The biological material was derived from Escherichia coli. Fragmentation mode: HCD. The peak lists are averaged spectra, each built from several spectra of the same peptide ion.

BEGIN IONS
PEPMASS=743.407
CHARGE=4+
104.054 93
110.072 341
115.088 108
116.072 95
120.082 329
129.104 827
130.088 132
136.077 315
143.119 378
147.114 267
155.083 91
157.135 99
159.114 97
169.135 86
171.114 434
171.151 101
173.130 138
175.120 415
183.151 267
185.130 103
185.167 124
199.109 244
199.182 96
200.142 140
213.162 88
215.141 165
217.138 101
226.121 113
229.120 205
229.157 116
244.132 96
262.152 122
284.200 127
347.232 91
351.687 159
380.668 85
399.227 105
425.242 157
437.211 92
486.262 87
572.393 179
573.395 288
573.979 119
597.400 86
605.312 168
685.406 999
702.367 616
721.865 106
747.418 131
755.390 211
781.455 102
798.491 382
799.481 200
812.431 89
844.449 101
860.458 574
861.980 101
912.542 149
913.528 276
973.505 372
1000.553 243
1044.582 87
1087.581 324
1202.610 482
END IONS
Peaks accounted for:
m/z 147.114: y1
m/z 347.232: y3
m/z 755.390: y15++
m/z 860.458: y17++
m/z 573.979: y17+++
m/z 973.505: y19++
m/z 597.400: b5
m/z 912.542: b8
m/z 129.104: y1-H2O
m/z 130.088: y1-NH3
m/z 781.455: b7-H2O
m/z 215.141: a2
m/z 104.054: M immonium
m/z 110.072: H immonium
Best match: ELKLIDSIIPEPLGGAHRNPEAMAASLK [0.90]
PTMs: none; Molecular formula: C131H220N36O40S; Calculated mass: 2969.6008 Da; Cleavages seen: 7 of 27; Protein: Acetyl-coenzyme A carboxylase carboxyl transferase subunit alpha (accA, P0ABD5); Protein positions: 260-287